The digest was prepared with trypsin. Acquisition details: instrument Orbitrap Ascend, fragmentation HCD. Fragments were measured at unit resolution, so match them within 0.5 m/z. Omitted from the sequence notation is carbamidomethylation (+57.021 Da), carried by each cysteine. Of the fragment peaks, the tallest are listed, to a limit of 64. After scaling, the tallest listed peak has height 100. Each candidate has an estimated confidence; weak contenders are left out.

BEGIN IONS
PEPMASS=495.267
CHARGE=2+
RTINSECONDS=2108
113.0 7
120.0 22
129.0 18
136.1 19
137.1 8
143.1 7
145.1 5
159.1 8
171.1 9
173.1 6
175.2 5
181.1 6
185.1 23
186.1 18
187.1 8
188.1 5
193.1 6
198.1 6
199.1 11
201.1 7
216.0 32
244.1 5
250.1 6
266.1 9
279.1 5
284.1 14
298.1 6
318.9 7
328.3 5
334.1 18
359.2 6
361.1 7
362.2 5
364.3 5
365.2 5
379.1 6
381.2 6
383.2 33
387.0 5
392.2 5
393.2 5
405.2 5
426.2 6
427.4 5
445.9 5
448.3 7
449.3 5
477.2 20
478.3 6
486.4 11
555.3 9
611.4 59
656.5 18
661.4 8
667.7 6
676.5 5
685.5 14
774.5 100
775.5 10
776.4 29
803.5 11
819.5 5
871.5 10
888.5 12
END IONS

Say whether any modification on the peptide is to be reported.
Modified: yes (a heavy SILAC label on R8).

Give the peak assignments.
185.1 = y1 +R[+10.0083], 284.1 = y2 +V, 383.2 = y3 +V, 611.4 = y5 +DI, 774.5 = y6 +Y, 888.5 = y7 +N, 216.0 = b2 +TN, 379.1 = b3 +Y, 266.1 = y2-H2O, 871.5 = y7-NH3, 198.1 = b2-H2O, 199.1 = b2-NH3, 361.1 = b3-H2O, 477.2 = b4-NH3, 486.4 = p-H2O++, 136.1 = imm Y, 775.5 = y6 iso1

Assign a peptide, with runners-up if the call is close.
TNYDIVVR[+10.0083]
Probability correct: 0.99

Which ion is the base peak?
At m/z 774.5: y6, corresponding to the last 6 residues (YDIVVR), charge 1+.